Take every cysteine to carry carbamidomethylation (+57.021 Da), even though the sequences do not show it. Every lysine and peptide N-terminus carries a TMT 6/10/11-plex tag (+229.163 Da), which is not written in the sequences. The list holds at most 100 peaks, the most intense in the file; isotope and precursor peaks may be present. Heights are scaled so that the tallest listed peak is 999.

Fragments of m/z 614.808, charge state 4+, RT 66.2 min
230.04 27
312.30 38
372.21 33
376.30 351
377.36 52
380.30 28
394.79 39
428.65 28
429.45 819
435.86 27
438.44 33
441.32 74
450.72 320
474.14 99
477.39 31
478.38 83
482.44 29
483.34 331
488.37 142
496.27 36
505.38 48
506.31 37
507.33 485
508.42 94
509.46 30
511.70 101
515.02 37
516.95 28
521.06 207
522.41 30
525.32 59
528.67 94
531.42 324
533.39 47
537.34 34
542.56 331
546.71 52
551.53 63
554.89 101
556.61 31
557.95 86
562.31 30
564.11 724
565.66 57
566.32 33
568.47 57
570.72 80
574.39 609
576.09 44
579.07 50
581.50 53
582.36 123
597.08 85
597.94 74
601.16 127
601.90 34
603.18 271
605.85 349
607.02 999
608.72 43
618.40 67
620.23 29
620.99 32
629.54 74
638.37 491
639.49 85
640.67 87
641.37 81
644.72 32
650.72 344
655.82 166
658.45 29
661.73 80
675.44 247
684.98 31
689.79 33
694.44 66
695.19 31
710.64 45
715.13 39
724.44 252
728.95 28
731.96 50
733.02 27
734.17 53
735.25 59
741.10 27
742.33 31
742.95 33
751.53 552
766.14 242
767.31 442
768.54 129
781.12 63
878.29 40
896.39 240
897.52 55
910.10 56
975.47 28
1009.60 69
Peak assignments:
mz,ion
376.30,y1 +K
507.33,y2 +M
638.37,y3 +M
767.31,y4 +E
896.39,y5 +E
1009.60,y6 +L
751.53,y10++
655.82,b7++
724.44,b8++ +H
483.34,b8+++
521.06,b9+++ +L
564.11,b10+++ +E
975.47,b12++ +EM
650.72,b12+++
429.45,b4-H3PO4++
542.56,b6-H3PO4++
675.44,b8-H3PO4++
731.96,b9-H3PO4++
607.02,b7-H3PO4++ or b11+++
377.36,y1 13C
508.42,y2 13C
639.49,y3 13C
897.52,y5 13C
Matches:
1. NSKS[+79.9663]PEEHLEEMMK	fairly confident
Mods: phosphorylation on S4 | Elemental formula: C93[13C]12H174N22[15N]3O35PS2 | Explained intensity: 56% | Bond coverage: 8 of 13 | Protein: Tyrosine-protein kinase BAZ1B (BAZ1B, Q9UIG0) | Position in protein: 358-371 | Protein's organism: Homo sapiens | Precursor neutral mass: 2455.203 Da

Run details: Organism(s): Homo sapiens. Recorded for this sample: strain: HEK293T; material: cells; extract: phosphopeptide enrichment (Fe-NTA); fraction: 5. For digestion, trypsin was used. The mass spectrometer used was Orbitrap Fusion Lumos, with CID as the fragmentation method. The fragment scans are low resolution (about ±0.5 m/z).